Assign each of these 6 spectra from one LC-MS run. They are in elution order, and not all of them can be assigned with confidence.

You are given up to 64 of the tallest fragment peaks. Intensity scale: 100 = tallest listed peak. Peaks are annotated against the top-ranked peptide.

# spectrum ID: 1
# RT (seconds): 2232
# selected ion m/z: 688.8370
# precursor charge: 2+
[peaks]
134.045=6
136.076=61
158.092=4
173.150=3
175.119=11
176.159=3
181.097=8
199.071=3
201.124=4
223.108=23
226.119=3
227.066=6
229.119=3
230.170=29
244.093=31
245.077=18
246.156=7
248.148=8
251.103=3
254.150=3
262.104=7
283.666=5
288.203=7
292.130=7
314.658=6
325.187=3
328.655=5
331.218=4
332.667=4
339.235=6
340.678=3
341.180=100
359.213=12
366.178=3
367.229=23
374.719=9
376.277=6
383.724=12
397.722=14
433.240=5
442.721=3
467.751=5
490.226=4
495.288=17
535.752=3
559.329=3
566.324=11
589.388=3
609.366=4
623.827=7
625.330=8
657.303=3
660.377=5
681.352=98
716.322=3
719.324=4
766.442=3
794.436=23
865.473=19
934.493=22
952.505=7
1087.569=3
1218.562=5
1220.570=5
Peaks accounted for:
mz,ion
134.05,y1
262.10,y2
367.23,b1
495.29,b2
566.32,b3
681.35,b4
794.44,b5
397.72,b5^2+
865.47,b6
433.24,b6^2+
952.51,b7
244.09,y2-H2O
245.08,y2-NH3
934.49,b7-H2O
467.75,b7-H2O^2+
339.24,a1
766.44,a5
201.12,internal-DI-CO
223.11,internal-SY-CO
229.12,internal-DI
251.10,internal-SY
292.13,internal-YQ
136.08,immonium Y
230.17,whole tag
Hits:
1) (+229.16)-HQADIASYQD, 99%
Intensity explained: 60%

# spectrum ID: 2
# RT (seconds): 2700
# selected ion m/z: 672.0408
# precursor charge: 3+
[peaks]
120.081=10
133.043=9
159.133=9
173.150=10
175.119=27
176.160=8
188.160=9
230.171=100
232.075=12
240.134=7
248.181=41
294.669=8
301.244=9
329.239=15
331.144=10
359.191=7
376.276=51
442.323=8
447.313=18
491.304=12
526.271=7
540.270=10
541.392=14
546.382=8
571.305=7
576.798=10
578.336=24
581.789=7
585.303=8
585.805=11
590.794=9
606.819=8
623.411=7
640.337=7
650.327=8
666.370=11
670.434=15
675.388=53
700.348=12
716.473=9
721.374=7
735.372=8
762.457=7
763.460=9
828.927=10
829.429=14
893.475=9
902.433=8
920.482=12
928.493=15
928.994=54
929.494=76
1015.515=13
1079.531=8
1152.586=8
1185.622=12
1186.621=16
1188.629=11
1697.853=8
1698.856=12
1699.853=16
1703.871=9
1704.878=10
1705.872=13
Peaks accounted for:
mz,ion
376.28,y1
447.31,y2
546.38,y3
585.30,y9^2+
716.47,b2
666.37,prec-NH3^3+
230.17,whole tag
585.81,y9^2+ M+1
Hits:
1) (+229.16)-K(+229.16)EESAGEEQVAK(+229.16) and a sodium ion in place of a proton (+21.982 Da), position not fixed by the fragments, 40%
2) anything else, 60%

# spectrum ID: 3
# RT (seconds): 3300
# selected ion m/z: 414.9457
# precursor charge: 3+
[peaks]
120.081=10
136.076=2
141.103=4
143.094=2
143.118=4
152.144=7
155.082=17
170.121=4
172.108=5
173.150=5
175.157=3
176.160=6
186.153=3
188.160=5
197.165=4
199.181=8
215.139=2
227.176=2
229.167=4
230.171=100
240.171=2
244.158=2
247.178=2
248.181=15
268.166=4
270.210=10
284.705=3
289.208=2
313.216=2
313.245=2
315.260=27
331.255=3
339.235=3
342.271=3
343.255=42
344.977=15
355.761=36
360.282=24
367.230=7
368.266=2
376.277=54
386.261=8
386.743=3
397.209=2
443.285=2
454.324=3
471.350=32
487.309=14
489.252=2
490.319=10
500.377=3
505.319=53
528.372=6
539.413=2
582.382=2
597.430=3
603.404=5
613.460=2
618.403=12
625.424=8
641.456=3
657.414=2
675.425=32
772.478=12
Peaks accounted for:
mz,ion
376.28,y1
505.32,y2
618.40,y3
675.43,y4
772.48,y5
386.74,y5^2+
471.35,b2
284.71,b3^2+
625.42,b4
313.22,b4^2+
487.31,y2-H2O
244.16,y2-H2O^2+
657.41,y4-H2O
454.32,b2-NH3
227.18,b2-H2O^2+
597.43,a4
268.17,internal-PGL
397.21,internal-PGLE
230.17,whole tag
Hits:
1) LK(+229.16)PGLEK(+229.16), 98%
Intensity explained: 51%

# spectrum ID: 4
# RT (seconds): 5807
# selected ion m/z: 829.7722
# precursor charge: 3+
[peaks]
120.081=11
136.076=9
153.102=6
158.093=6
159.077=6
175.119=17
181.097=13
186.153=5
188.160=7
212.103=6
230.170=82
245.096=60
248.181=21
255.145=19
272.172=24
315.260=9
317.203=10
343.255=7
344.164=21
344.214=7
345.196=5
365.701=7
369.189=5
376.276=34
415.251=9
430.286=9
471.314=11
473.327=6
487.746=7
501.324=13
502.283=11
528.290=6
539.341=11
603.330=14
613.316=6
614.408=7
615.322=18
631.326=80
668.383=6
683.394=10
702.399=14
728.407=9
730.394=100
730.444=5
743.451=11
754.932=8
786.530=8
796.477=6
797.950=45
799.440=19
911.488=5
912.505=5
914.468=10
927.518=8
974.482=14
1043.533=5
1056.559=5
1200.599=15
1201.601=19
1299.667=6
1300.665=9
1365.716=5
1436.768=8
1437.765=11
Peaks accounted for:
mz,ion
175.12,y1
272.17,y2
528.29,y5
615.32,y6
728.41,y7
799.44,y8
914.47,y9
1200.60,y12
1299.67,y13
344.21,b1
415.25,b2
502.28,b3
631.33,b4
730.39,b5
974.48,b7
158.09,y1-NH3
255.15,y2-NH3
369.19,y3-NH3
613.32,b4-H2O
603.33,a4
702.40,a5
344.16,internal-VPM(+15.99)
230.17,whole tag
1201.60,y12 M+1
1300.67,y13 M+1
Hits:
1) (+229.16)-NASEVPM(+15.99)VLVGTQDAISAANPR selected as M+2, 85%
2) (+229.16)-NASEVP(+15.99)MVLVGTQDAISAANPR selected as M+2, 15%
The doubt is over which residue is modified.
Intensity explained: 55%

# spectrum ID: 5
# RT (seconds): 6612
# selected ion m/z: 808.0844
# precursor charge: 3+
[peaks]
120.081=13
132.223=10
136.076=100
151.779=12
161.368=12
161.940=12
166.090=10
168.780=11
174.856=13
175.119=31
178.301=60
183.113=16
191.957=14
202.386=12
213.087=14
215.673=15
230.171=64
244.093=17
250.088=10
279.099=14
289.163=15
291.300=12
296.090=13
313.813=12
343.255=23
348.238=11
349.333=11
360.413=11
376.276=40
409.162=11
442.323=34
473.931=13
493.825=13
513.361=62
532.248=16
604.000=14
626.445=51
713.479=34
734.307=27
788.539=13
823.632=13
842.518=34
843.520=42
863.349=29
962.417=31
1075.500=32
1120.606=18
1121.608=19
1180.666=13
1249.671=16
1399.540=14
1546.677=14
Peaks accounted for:
mz,ion
175.12,y1
289.16,y2
532.25,y4
734.31,y6
863.35,y7
962.42,y8
1075.50,y9
343.26,b1
442.32,b2
513.36,b3
626.45,b4
713.48,b5
842.52,b6
1120.61,b8
244.09,internal-DQ
279.10,internal-YD
136.08,immonium Y
230.17,whole tag
1121.61,b8 M+1
Hits:
1) (+229.16)-LVALSEYDQVLVESDNENR, 99%
Intensity explained: 56%

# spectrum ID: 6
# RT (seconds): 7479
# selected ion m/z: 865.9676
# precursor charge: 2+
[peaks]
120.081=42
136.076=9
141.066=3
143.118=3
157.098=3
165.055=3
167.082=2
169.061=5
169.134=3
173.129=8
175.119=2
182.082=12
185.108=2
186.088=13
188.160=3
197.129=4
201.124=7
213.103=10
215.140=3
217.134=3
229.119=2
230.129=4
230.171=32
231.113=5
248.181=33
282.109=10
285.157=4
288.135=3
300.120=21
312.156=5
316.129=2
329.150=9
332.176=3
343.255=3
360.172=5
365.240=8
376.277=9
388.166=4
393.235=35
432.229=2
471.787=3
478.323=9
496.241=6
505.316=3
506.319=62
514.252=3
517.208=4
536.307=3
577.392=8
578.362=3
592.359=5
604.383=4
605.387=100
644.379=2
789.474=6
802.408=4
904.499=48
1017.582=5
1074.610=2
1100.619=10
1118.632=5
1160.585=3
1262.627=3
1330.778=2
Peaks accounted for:
mz,ion
182.08,y1
329.15,y2
393.24,b1
506.32,b2
605.39,b3
789.47,b5
904.50,b6
1017.58,b7
1118.63,b8
1100.62,b8-H2O
365.24,a1
478.32,a2
577.39,a3
157.10,internal-VG
169.13,internal-VP-CO
173.13,internal-TV-CO
186.09,internal-GQ
197.13,internal-VP
201.12,internal-TV
215.14,internal-LT
229.12,internal-DL
282.11,internal-PSD-H2O
285.16,internal-VGQ
300.12,internal-PSD
514.25,internal-PSDLT
120.08,immonium F
136.08,immonium Y
230.17,whole tag
Hits:
1) (+229.16)-YLVPSDLTVGQFY, 99%
Intensity explained: 75%

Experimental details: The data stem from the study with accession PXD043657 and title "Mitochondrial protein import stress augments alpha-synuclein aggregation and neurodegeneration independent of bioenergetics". Sample from Mus musculus. Sample details: material: spinal cord, Triton X-100 insoluble fraction; extract: 0.5% Triton X-100 insoluble fraction. The sample was digested using trypsin. Note that the instrument was Orbitrap Fusion Lumos.